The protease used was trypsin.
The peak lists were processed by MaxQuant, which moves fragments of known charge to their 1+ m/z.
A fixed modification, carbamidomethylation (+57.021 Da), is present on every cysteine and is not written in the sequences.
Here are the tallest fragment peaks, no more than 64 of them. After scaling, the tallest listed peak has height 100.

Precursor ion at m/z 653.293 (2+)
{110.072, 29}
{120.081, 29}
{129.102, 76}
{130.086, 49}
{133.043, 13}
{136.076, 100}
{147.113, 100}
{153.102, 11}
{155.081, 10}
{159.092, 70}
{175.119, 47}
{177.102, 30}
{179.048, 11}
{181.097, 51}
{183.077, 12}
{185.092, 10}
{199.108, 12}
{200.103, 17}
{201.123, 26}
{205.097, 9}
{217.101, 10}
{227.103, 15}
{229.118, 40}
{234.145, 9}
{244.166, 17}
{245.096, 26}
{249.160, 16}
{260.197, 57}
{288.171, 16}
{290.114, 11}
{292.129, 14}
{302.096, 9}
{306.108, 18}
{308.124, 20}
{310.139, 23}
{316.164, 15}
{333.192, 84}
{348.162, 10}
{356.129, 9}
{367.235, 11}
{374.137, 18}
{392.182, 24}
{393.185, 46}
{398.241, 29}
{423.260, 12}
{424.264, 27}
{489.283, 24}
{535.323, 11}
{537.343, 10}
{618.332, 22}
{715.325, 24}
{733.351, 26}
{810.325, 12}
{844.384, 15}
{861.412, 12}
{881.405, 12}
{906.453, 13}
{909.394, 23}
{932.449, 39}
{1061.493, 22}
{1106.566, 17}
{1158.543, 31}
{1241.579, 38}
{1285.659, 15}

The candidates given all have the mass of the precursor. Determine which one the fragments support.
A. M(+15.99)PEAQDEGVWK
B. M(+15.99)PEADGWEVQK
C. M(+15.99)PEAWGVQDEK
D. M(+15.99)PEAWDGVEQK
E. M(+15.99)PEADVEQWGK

M(+15.99)PEAQDEGVWK, option A.

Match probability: 99%
Ion assignments: 129.102 -> y1-18, 130.086 -> y1-17, 147.113 -> y1, 159.092 -> imm. W, 181.097 -> b2-64, 217.101 -> a2, 245.096 -> b2, 302.096 -> int(DEG), 310.139 -> b3-64, 316.164 -> y2-17, 333.192 -> y2, 356.129 -> b3-18, 374.137 -> b3, 489.283 -> y4, 618.332 -> y5, 733.351 -> y6, 810.325 -> b8-64, 844.384 -> y7-17, 861.412 -> y7, 909.394 -> b9-64, 932.449 -> y8, 1061.493 -> y9, 1158.543 -> y10